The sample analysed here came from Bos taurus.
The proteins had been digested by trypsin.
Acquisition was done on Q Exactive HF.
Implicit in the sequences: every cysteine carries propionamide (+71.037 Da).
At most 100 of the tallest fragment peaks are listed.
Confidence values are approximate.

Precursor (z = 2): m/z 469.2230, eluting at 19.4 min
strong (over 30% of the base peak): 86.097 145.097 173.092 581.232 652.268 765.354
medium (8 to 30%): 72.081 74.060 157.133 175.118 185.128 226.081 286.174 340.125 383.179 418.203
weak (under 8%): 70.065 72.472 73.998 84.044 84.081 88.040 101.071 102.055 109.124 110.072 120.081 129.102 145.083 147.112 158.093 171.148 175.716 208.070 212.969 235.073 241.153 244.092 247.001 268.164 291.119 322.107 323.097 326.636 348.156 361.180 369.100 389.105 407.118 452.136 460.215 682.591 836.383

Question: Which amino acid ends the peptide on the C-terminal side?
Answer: Arginine, written R.

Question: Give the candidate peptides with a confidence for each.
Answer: TALAM[+31.9898]GADR
Confidence: 0.90

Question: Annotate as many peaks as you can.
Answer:
- a1, 74.060
- imm L/I, 86.097
- imm D, 88.040
- a2, 145.097
- int AL-28, 157.133
- y1-17, 158.093
- b2, 173.092
- y1, 175.118
- int AL, 185.128
- int AM[+31.9898], 235.073
- int GAD, 244.092
- b3-18, 268.164
- b3, 286.174
- y5^2+, 291.119
- y6^2+, 326.636
- int LAM[+31.9898], 348.156
- y3, 361.180
- y7^2+, 383.179
- int M[+31.9898]GAD, 407.118
- y4, 418.203
- p-18^2+, 460.215
- y5, 581.232
- y6, 652.268
- y7, 765.354
- y8, 836.383

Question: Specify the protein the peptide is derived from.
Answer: Electron transfer flavoprotein subunit beta (ETFB, Q2TBV3), residues 77 to 85; number of other genes with the same peptide: 1.

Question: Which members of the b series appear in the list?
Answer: b2 and b3.

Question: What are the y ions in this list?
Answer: y1, y3, y4, y5, y6, y7 and y8.